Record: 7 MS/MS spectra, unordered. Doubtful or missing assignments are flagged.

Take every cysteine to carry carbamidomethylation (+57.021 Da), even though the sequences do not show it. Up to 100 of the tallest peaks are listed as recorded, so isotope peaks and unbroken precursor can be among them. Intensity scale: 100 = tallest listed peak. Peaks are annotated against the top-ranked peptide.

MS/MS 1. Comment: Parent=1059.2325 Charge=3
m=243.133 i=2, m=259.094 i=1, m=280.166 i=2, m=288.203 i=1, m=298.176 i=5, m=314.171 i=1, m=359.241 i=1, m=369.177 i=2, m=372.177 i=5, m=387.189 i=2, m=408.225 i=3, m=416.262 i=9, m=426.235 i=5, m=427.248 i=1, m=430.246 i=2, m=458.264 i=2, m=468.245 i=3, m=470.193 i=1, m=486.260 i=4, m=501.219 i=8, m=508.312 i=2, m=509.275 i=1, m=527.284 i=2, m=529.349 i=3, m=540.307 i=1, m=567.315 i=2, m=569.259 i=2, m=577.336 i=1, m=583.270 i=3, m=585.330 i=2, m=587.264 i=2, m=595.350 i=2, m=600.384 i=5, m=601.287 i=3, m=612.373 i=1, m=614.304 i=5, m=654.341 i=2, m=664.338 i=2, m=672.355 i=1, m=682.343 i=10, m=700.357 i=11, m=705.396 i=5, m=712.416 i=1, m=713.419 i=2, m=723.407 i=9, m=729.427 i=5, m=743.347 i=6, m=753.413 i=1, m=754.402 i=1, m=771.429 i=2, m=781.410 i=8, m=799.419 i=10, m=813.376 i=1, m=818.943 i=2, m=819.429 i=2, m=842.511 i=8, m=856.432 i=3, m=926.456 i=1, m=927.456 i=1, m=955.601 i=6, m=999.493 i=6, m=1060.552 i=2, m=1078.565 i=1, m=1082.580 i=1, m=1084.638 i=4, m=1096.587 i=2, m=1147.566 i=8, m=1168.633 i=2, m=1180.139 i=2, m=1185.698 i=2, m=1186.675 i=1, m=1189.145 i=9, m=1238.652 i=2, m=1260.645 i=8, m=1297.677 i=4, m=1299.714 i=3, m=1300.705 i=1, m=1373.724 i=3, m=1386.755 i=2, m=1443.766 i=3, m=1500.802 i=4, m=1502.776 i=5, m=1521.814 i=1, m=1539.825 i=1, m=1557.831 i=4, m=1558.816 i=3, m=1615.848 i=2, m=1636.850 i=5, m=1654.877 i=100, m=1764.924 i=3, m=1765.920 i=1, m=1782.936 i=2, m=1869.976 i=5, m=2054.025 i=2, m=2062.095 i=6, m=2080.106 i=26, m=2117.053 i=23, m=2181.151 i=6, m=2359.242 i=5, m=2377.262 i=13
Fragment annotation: 1654.877 y17 | 2080.106 y21 | 2377.262 y24 | 700.357 b7 | 799.419 b8 | 682.343 b7-H2O | 1189.145 y24++ | 416.262 y4 | 842.511 y8 | 781.410 b8-H2O | 2181.151 y22 | 2062.095 y21-H2O | 955.601 y9 | 600.384 y6 | 729.427 y7 | 298.176 internal PVT | 1636.850 y17-H2O | 426.235 internal PLSQ | 2359.242 y24-H2O | 1869.976 y19 | 1084.638 y10 | 1557.831 y16 | 1500.802 y15 | 1443.766 y14 | 1764.924 y18-H2O | 529.349 y5 | 1299.714 y12 | 1386.755 y13 | 818.943 y17-H2O++ | 569.259 b6-H2O | 1185.698 y11 | 819.429 y17-NH3++ | 771.429 a8 | 280.166 internal PVT-H2O | 387.189 internal N[Deamidated]GTL | 1180.139 y24-H2O++ | 595.350 internal PVTPLS | 243.133 internal EI | 508.312 internal PVTPL | 1782.936 y18 | 587.264 b6 | 1096.587 b11 | 314.171 b3 | 672.355 a7 | 288.203 y2 | 359.241 y3 | 1539.825 y16-H2O | 1765.920 y18-H2O isotope | 1521.814 b15
Proposed sequence: DVVN[Deamidated]GTLVPVTPLSQPGGGSNTEILEAIGAIR, probability 95%
PTMs: deamidation on N4; Theoretical neutral mass: 3174.6772 Da; Precursor error: -0.5 ppm; Matched intensity: 66%; Protein: Transport protein USO1 (SMACR_09359, A0A8S8ZFR5); Protein positions: 1027-1058; Measured neutral mass: 3174.676 Da

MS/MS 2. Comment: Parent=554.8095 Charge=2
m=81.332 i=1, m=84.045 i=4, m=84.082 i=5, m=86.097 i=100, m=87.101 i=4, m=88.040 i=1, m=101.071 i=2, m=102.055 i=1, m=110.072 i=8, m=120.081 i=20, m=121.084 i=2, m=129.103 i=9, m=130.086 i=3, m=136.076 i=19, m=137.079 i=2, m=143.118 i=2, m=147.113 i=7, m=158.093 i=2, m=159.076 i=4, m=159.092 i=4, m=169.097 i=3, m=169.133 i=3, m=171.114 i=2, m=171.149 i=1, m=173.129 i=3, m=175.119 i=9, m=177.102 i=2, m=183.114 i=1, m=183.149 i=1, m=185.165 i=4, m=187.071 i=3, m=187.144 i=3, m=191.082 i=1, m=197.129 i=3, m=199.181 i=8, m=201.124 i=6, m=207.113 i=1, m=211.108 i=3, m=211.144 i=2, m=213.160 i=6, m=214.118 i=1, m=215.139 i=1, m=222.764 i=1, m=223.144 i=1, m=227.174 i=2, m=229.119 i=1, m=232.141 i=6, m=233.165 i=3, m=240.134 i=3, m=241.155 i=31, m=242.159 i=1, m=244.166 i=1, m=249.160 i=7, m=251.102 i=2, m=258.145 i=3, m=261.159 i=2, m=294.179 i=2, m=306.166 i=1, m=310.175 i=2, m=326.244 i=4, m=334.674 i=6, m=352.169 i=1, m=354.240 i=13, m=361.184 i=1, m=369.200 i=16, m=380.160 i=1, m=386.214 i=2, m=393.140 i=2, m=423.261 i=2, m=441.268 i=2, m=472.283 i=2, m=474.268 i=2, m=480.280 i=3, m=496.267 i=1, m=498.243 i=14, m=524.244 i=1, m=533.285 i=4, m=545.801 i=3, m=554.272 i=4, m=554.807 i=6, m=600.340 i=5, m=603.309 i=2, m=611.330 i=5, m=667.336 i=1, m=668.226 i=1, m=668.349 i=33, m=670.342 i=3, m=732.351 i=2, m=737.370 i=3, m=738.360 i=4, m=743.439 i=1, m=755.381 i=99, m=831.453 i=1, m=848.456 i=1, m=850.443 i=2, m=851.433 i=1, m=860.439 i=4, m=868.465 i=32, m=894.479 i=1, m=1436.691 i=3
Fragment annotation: 86.097 immonium L/I | 755.381 y7 | 668.349 y6 | 868.465 y8 | 241.155 b2 | 369.200 y3 | 498.243 y4 | 354.240 b3 | 175.119 y1 | 199.181 internal LL-CO | 110.072 immonium H | 334.674 y6++ | 213.160 a2 | 201.124 internal LS | 554.807 parent++ | 232.141 y2 | 611.330 y5 | 87.101 immonium L/I isotope | 326.244 a3 | 84.045 immonium E-H2O | 738.360 y7-NH3 | 737.370 y7-H2O | 240.134 internal LSG-H2O | 173.129 internal LS-CO | 258.145 internal LSG | 480.280 b5-H2O | 545.801 parent-H2O++ | 143.118 internal GI-CO | 441.268 b4 | 158.093 y1-NH3 | 423.261 b4-H2O | 227.174 internal LL | 171.114 internal GI | 242.159 b2 isotope | 352.169 y3-NH3 | 102.055 immonium E | 223.144 b2-H2O | 306.166 y5++ | 851.433 y8-NH3 | 183.114 internal LS-H2O
Proposed sequence: [Formyl]-VLLSGIEHGR, probability 85%
PTMs: formylation on the N-terminus; Theoretical neutral mass: 1107.6037 Da; Precursor error: +0.7 ppm; Matched intensity: 71%; Protein: Tricalbin (SMACR_02980, A0A8S8ZX74); Protein positions: 740-749; Measured neutral mass: 1107.604 Da

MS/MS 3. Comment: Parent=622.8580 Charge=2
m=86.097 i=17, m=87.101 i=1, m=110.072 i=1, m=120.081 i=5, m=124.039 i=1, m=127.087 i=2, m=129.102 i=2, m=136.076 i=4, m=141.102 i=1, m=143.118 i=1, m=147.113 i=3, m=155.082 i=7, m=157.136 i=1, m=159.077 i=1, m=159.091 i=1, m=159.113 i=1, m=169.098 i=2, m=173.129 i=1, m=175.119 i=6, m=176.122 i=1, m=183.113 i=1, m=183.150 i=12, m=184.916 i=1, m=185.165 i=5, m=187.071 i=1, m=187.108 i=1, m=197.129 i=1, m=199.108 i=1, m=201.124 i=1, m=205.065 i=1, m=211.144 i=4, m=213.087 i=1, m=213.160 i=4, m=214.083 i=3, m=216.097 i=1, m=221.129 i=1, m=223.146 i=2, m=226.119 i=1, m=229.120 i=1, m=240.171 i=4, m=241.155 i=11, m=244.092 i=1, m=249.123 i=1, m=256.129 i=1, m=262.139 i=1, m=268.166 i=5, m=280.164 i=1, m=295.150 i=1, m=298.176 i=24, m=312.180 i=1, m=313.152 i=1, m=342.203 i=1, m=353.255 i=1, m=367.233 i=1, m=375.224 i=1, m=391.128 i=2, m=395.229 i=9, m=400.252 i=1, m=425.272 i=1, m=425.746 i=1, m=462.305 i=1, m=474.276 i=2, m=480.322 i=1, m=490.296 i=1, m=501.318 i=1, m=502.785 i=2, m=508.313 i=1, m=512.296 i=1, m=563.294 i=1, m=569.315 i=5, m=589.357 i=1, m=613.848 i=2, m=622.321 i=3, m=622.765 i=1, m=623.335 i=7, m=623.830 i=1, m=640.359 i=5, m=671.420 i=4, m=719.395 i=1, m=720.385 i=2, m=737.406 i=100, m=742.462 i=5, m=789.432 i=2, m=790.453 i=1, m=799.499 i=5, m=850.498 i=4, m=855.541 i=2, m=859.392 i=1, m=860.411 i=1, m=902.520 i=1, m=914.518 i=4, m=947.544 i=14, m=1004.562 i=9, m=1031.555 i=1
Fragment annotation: 737.406 y7 | 298.176 b3 | 86.097 immonium L/I | 947.544 y9 | 183.150 internal PL-CO | 241.155 b2 | 1004.562 y10 | 395.229 b4 | 155.082 internal GP | 175.119 y1 | 569.315 y5 | 640.359 y6 | 268.166 internal LGP | 213.160 a2 | 211.144 internal PL | 613.848 parent-H2O++ | 127.087 internal GP-CO | 502.785 y10++ | 169.098 internal PA | 720.385 y7-NH3 | 474.276 y9++ | 223.146 b2-H2O | 201.124 internal SL | 719.395 y7-H2O | 313.152 internal PAGS | 367.233 a4 | 425.746 y8++ | 512.296 y4 | 110.072 immonium H | 280.164 b3-H2O | 141.102 internal PA-CO | 87.101 immonium L/I isotope | 508.313 b5 | 312.180 y2 | 176.122 y1 isotope | 563.294 internal PAGSLH | 216.097 internal AGS | 295.150 y2-NH3 | 173.129 internal SL-CO | 226.119 internal PAG | 183.113 internal SL-H2O
Proposed sequence: [Formyl]-VLGPLPAGSLHR, probability 90%
PTMs: formylation on the N-terminus; Theoretical neutral mass: 1243.7037 Da; Precursor error: -1.8 ppm; Matched intensity: 74%; Protein: Uncharacterized protein (SMACR_05066, A0A8S8ZZA4); Protein positions: 92-103; Measured neutral mass: 1243.701 Da

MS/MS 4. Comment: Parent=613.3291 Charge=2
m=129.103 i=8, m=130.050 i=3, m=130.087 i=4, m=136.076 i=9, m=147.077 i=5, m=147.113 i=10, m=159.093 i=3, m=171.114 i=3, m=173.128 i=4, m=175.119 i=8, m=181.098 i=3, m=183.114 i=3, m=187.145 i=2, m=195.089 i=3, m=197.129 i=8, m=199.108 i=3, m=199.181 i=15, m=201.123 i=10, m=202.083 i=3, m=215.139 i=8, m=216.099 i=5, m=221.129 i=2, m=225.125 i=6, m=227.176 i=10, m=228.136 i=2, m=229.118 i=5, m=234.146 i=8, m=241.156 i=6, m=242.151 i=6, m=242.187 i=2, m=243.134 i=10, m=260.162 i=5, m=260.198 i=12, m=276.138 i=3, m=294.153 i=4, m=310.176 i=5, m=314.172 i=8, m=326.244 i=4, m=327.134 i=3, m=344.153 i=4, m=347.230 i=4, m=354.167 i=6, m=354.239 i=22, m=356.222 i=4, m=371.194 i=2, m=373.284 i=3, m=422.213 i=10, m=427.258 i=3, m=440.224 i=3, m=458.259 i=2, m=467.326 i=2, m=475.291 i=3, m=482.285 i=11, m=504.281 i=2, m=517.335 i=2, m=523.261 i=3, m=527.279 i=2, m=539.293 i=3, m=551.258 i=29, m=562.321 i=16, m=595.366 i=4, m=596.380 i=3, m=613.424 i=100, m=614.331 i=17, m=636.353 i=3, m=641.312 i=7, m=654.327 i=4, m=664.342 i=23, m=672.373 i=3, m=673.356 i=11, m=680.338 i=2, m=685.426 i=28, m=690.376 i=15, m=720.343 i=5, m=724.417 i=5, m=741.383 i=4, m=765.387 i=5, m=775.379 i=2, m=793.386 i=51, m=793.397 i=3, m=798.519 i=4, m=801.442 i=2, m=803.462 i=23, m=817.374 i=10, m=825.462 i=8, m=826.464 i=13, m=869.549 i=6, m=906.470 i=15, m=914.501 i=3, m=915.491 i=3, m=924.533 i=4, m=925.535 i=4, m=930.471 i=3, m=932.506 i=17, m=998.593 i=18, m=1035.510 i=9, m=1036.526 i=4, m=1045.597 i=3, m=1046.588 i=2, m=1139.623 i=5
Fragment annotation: no ion series assigned
Proposed sequence: none found
Measured neutral mass: 1224.644 Da

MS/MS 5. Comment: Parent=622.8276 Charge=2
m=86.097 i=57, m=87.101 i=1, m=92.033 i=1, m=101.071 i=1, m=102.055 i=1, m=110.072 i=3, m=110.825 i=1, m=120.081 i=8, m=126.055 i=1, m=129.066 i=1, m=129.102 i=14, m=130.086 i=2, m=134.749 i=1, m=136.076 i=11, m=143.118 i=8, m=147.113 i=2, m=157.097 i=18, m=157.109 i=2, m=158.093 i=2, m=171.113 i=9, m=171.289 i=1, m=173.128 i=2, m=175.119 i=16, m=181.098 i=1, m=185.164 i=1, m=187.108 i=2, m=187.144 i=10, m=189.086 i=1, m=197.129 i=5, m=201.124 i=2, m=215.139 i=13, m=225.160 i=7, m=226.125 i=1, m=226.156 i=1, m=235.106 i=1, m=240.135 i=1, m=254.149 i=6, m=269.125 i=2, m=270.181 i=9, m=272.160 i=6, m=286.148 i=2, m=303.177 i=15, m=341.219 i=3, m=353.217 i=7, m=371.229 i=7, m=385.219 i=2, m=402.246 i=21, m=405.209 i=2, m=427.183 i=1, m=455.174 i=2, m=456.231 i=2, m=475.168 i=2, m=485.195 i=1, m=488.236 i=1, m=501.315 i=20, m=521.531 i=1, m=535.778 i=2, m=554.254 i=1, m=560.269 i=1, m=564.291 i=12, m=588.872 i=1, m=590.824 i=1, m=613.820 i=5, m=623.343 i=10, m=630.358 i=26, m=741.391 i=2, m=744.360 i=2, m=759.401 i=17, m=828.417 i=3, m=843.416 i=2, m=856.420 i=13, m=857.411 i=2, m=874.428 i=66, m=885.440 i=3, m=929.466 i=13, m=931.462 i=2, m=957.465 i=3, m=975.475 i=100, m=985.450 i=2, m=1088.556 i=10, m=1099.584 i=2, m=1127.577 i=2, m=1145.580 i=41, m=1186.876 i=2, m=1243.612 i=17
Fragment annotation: 975.475 y8 | 874.428 y7 | 86.097 immonium L/I | 1145.580 y10 | 630.358 y5 | 402.246 y3 | 501.315 y4 | 157.097 b2 | 759.401 y6 | 175.119 y1 | 303.177 y2 | 129.102 a2 | 856.420 y7-H2O | 215.139 internal LT | 564.291 y10-H2O++ | 187.144 internal LT-CO | 1088.556 y9 | 270.181 b3 | 171.113 internal GL | 143.118 internal GL-CO | 371.229 b4 | 353.217 b4-H2O | 272.160 internal GLT | 254.149 internal GLT-H2O | 613.820 parent-H2O++ | 197.129 internal LT-H2O | 957.465 y8-H2O | 741.391 y6-H2O | 286.148 y2-NH3 | 535.778 y9-H2O++ | 385.219 y3-NH3 | 157.109 y1-H2O | 475.168 internal TS[Formyl]EE | 1127.577 y10-H2O | 158.093 y1-NH3 | 843.416 b8 | 87.101 immonium L/I isotope | 101.071 immonium Q | 488.236 y8++ | 102.055 immonium E
Proposed sequence: VGLTS[Formyl]EEVVQR, probability 90%
PTMs: formylation on S5; Theoretical neutral mass: 1243.6408 Da; Precursor error: -0.1 ppm; Matched intensity: 81%; Protein: Plasma membrane ATPase (SMACR_02399, A0A8S8ZI81); Protein positions: 88-98; Measured neutral mass: 1243.641 Da

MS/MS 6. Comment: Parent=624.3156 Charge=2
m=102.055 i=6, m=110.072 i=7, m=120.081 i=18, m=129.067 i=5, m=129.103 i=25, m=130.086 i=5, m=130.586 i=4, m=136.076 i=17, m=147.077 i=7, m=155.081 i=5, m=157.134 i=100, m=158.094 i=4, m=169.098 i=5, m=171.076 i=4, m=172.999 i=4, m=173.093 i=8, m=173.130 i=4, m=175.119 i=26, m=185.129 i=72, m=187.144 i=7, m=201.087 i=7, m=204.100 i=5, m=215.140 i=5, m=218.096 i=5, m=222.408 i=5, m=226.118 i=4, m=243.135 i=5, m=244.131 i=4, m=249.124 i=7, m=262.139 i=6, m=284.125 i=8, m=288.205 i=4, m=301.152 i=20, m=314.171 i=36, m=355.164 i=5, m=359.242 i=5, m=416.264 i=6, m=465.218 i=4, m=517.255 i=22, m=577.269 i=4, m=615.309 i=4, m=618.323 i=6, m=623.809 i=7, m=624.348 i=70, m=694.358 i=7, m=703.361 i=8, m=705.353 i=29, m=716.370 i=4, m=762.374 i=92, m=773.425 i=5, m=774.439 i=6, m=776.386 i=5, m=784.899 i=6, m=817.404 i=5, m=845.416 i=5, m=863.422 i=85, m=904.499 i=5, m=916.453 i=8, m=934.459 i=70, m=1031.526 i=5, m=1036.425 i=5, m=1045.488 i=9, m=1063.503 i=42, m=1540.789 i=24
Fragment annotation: 157.134 a2 | 762.374 y8 | 863.422 y9 | 185.129 b2 | 934.459 y10 | 1063.503 y11 | 314.171 b3 | 705.353 y7 | 175.119 y1 | 301.152 y6-NH3++ | 1045.488 y11-H2O | 173.093 internal AT | 916.453 y10-H2O | 201.087 internal EA | 618.323 y6 | 416.264 y4 | 102.055 immonium E | 155.081 internal AT-H2O | 129.067 internal GA | 243.135 internal LE | 215.140 internal LE-CO | 845.416 y9-H2O | 359.242 y3 | 615.309 parent-H2O++ | 158.094 y1-NH3 | 288.205 y2
Proposed sequence: ALEATGSS[Formyl]SGAIR, probability 45% or ALEATGSSS[Formyl]GAIR, probability 45%
Too few site-determining ions to place the modification firmly.
Protein: Peptidyl-prolyl cis-trans isomerase (SMACR_01404, A0A8S8ZUD7); Protein positions: 198-210; Measured neutral mass: 1246.617 Da

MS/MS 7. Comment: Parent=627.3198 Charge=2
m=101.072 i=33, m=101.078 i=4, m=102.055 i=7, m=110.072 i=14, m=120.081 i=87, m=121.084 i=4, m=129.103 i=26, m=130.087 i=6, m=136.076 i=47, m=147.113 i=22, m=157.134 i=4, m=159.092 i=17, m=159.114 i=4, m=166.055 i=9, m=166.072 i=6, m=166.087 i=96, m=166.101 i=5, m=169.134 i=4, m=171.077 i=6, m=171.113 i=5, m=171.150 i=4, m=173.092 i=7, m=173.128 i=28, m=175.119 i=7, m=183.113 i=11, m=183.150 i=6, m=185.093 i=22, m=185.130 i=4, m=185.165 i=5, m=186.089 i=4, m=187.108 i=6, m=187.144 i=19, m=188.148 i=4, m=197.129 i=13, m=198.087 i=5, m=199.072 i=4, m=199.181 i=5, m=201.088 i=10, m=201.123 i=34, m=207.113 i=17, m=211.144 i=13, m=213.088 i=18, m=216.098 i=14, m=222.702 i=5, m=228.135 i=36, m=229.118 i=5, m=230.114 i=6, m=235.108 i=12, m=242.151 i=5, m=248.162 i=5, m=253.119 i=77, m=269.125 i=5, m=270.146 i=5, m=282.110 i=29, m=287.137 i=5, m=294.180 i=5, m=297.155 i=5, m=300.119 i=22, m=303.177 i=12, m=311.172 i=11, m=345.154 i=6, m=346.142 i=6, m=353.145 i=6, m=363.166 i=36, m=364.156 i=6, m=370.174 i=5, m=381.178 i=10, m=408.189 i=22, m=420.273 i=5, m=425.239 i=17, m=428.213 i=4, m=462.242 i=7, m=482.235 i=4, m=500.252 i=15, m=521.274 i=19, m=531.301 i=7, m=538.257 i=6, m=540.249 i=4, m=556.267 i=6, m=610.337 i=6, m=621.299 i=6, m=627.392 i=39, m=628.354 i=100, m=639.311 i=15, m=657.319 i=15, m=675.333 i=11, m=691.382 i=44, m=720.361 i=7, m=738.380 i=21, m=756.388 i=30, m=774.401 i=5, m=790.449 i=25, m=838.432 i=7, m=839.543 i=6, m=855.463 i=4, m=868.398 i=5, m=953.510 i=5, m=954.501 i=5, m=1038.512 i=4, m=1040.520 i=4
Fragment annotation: 136.076 immonium Y | 691.382 y6 | 282.110 b3-H2O | 129.103 y1-H2O | 790.449 y7 | 408.189 y3 | 185.093 a2 | 300.119 b3 | 147.113 y1 | 521.274 y4 | 213.088 b2 | 130.087 y1-NH3 | 248.162 y2 | 953.510 y8
Proposed sequence: DPSYVGIICTK via the M+1 peak, probability 99%
PTMs: only the fixed ones; Theoretical neutral mass: 1251.6169 Da; Matched intensity: 21%; Protein: Protein-serine/threonine kinase (SMACR_06751, A0A8S8ZSG7); Protein positions: 246-256; Measured neutral mass: 1252.625 Da (M+1 peak)

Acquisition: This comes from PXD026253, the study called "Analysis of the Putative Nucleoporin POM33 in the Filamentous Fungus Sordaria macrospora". The sample comes from Sordaria macrospora. Enzymatic digestion was performed using trypsin. These spectra were measured on Q Exactive HF. The software merged each recognised isotope cluster into one peak at charge 1.